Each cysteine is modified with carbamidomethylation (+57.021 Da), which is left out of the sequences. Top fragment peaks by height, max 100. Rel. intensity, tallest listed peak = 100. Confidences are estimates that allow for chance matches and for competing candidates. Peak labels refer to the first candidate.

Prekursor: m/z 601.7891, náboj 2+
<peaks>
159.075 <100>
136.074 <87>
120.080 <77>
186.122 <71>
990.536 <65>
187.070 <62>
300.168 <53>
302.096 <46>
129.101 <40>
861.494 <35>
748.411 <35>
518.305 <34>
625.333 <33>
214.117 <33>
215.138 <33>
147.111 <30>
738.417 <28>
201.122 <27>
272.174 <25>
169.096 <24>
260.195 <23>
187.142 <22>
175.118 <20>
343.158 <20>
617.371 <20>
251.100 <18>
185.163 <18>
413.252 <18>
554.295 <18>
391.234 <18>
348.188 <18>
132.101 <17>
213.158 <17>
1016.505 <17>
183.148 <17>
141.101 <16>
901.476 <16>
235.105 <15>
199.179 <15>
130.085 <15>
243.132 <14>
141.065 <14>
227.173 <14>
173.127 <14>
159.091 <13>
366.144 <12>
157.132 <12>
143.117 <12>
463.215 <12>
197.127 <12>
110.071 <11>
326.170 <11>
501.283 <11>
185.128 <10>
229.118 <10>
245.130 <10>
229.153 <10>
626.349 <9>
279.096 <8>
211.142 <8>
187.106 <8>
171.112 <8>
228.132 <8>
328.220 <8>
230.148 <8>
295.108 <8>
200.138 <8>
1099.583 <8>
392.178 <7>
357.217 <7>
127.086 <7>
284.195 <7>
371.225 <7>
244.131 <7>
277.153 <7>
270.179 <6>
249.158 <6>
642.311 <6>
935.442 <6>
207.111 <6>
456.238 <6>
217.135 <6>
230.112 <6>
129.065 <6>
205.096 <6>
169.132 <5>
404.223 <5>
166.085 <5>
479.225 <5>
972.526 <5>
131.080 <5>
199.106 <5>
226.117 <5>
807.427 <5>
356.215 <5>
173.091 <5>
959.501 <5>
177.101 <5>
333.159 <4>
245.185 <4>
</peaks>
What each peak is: 147.111 = y1; 260.195 = y2; 391.234 = y3; 554.295 = y4; 625.333 = y5; 738.417 = y6; 901.476 = y7; 1016.505 = y8; 187.070 = b2; 302.096 = b3; 129.101 = y1-18; 130.085 = y1-17; 159.075 = a2; 348.188 = internal YLA; 366.144 = internal AYM; 392.178 = internal DYL; 463.215 = internal ADYL; 479.225 = internal LAYM; 136.074 = immonium Y
Interpretation: DADYLAYMLK
Chance of being right: 0.99
Other possibilities: none in contention
Modifications: none | Molecular formula: C55H83N11O17S | Theoretical neutral mass: 1201.5689 Da | Intensity explained: 33% | Backbone bonds with an ion: 8 of 9 | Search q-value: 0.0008

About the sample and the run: The sample: organism: human gut metagenome; material: feces (ex vivo cultured gut microbiota). Cleavage enzyme: trypsin. Instrument: Orbitrap Exploris 480; fragmentation: HCD.